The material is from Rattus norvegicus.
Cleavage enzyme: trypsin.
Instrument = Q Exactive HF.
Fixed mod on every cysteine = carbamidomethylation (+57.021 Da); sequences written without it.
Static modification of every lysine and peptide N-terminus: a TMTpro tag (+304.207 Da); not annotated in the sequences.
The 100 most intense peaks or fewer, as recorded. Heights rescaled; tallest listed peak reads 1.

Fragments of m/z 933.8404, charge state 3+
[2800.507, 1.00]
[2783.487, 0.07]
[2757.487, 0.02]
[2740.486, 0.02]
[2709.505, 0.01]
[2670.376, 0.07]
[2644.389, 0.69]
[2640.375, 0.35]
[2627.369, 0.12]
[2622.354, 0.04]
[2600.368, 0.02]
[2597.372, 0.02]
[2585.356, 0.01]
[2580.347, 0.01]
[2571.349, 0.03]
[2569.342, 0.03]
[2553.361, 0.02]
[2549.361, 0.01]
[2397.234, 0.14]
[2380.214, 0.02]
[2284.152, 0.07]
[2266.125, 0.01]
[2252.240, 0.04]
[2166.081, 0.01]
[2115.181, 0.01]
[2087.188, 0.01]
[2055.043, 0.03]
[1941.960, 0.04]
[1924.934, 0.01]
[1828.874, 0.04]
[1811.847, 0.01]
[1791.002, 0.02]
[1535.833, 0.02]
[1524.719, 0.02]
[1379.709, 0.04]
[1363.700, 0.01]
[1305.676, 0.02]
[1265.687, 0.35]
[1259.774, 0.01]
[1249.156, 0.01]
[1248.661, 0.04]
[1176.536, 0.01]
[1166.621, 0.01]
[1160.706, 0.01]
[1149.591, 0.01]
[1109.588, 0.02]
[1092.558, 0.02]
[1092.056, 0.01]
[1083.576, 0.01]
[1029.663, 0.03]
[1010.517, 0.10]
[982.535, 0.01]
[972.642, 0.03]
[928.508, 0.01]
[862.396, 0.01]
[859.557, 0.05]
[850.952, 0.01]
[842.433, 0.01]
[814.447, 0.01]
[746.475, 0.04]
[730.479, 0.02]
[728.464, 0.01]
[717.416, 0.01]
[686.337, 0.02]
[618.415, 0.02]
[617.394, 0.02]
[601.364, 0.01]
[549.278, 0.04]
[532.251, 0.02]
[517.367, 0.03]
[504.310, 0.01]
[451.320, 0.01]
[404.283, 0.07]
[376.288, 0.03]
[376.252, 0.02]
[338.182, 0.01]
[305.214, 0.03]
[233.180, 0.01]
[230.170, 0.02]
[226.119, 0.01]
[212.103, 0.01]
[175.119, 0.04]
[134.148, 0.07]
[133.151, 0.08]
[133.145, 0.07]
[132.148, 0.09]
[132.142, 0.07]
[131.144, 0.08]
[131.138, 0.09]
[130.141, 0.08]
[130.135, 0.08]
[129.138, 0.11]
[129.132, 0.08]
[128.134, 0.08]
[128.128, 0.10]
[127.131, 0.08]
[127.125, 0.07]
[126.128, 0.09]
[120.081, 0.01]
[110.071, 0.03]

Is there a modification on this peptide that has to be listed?
No.

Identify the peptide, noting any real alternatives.
VLTQLLGMVCDVRPQVHPNYR
Confidence: confident

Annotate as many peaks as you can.
110.071	imm H
126.128	reporter ion
127.125	reporter ion
127.131	reporter ion
128.128	reporter ion
128.134	reporter ion
129.132	reporter ion
129.138	reporter ion
130.135	reporter ion
130.141	reporter ion
131.138	reporter ion
131.144	reporter ion
132.142	reporter ion
132.148	reporter ion
133.145	reporter ion
133.151	reporter ion
134.148	reporter ion
175.119	y1
305.214	whole tag
338.182	y2
376.288	a1
404.283	b1
517.367	b2
532.251	y4-17
549.278	y4
618.415	b3
686.337	y5
728.464	b4-18
746.475	b4
859.557	b5
972.642	b6
1010.517	y8
1029.663	b7
1149.591	y9-17
1160.706	b8
1166.621	y9
1248.661	y10-17
1259.774	b9
1265.687	y10
2266.125	y19-17